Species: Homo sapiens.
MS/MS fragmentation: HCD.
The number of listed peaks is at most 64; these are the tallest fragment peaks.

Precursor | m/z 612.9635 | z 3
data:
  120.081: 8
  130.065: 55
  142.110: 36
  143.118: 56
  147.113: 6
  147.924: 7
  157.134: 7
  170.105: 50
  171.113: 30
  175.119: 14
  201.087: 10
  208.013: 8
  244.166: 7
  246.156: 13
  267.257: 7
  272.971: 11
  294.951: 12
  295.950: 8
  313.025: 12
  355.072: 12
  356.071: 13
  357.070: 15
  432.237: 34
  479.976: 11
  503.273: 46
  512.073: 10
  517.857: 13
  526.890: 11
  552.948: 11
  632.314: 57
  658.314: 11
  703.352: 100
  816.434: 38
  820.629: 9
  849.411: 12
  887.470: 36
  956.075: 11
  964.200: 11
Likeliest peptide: [Carbamyl]-VC[Carbamidomethyl]MLSNTTAIAEAWAR (confidence 99%)
Bond coverage: 8 of 15 | Measured neutral mass: 1835.869 Da
Annotated peaks: 175.119 [y1]; 201.087 [internal-AE]; 246.156 [y2]; 432.237 [y3]; 503.273 [y4]; 632.314 [y5]; 703.352 [y6]; 816.434 [y7]; 887.470 [y8]